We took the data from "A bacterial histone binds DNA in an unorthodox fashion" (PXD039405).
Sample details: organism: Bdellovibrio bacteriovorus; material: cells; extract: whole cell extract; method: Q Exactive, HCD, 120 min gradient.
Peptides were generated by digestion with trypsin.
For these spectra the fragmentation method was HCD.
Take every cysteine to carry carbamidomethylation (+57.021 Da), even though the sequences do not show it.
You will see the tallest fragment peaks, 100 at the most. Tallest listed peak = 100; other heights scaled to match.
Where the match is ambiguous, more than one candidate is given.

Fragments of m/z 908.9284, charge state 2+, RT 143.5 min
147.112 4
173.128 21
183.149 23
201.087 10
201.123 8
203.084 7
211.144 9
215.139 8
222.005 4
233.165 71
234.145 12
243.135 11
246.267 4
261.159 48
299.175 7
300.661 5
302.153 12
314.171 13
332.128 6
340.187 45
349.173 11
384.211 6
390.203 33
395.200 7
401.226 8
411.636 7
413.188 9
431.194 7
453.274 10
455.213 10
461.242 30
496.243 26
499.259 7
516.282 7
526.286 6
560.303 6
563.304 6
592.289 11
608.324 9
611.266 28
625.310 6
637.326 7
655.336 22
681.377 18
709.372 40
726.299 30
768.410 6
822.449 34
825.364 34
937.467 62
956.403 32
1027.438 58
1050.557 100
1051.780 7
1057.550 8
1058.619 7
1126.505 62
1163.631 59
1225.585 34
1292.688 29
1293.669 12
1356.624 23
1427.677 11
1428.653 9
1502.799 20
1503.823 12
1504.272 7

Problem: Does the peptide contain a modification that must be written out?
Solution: No, there is none to report.

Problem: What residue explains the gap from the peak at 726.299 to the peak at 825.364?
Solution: Delta = 99.065; match: valine (V) (residue mass 99.068).

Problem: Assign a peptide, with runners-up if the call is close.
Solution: FLEAMVVAMVDDFDSK (0.99)

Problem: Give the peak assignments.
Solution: 147.11 is y1; 201.09 is int(EA); 203.08 is int(AM); 215.14 is int(LE-CO); 233.17 is a2; 234.15 is y2; 243.14 is int(LE); 261.16 is b2; 302.15 is int(AMV); 314.17 is int(LEA); 332.13 is int(EAM); 349.17 is y3; 390.20 is b3; 401.23 is int(AMVV); 431.19 is int(EAMV); 461.24 is b4; 496.24 is y4; 592.29 is b5; 611.27 is y5; 726.30 is y6; 825.36 is y7; 956.40 is y8; 1027.44 is y9; 1126.51 is y10; 1225.59 is y11; 1356.62 is y12; 1427.68 is y13

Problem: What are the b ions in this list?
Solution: b2, b3, b4 and b5.

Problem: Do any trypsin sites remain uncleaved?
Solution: Zero missed sites.

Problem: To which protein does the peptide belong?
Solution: HD family phosphohydrolase (B9G79_03785, A0A1Z3N5L0, Bdellovibrio bacteriovorus), residues 267 to 282.

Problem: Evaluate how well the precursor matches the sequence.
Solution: 0.0 ppm, based on a calculated m/z of 908.9284.